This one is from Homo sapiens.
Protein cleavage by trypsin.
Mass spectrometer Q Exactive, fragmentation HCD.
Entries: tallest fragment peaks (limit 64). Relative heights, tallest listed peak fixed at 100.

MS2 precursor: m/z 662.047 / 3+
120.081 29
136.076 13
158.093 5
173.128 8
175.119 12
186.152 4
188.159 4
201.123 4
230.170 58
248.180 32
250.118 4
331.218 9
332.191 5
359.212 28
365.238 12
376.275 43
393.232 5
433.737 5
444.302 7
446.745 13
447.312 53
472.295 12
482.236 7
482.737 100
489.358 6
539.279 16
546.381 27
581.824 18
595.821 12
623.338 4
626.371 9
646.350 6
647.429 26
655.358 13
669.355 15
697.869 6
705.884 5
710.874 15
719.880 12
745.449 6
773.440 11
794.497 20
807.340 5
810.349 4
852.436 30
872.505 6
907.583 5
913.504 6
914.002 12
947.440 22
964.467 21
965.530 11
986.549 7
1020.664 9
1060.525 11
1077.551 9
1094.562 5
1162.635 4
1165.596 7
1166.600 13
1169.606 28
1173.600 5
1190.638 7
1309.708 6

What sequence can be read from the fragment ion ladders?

The precursor at m/z 662.047, charge 3+, has a neutral mass of 1983.119 Da.

Starting from water plus a proton (19.018), the y series reads from the C-terminus:
y1 376.275: +357.257 = K(+229.16)
y2 447.312: +71.037 = A
y3 546.381: +99.069 = V
y4 647.429: +101.048 = T
y5 794.497: +147.068 = F
y6 907.583: +113.086 = L/I
y7 1020.664: +113.081 = L/I
Gap between the last y ion and the whole peptide (MH+): 963.46 = an unresolved gap

Reading the b ions from the N-terminus, with a proton (1.007) as the start:
b1 393.232: +392.225 = Y with the terminal +229.16
b? 964.467: +571.235 = an unresolved gap
b? 1077.551: +113.084 = L/I
b? 1190.638: +113.087 = L/I

Combined: [TMT6plex]-Y[571.235]LLFTVAK[TMT6plex]. These steps give only the mass of each gap. L = Leu or Ile.

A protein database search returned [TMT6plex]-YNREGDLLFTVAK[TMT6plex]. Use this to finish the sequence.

NREGD accounts for the 571.235 gap (calc. 571.235).
Total: 1983.120 Da calculated, 1983.119 Da from the precursor.

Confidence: very strong, 99%
Ion assignments: y1 (376.275), y2 (447.312), y3 (546.381), y4 (647.429), y5 (794.497), y6 (907.583), y7 (1020.664), b1 (393.232), b3++ (332.191), b6 (964.467), b6++ (482.737), b7 (1077.551), b7++ (539.279), b8 (1190.638), b8++ (595.821), b9++ (669.355), b10++ (719.880), b3-NH3 (646.350), b6-NH3 (947.440), b7-NH3 (1060.525), b8-NH3 (1173.600), b10-H2O++ (710.874), a1 (365.238), a8 (1162.635), int. TV-CO (173.128), int. TV (201.123), imm F (120.081), imm Y (136.076), tag ion (230.170)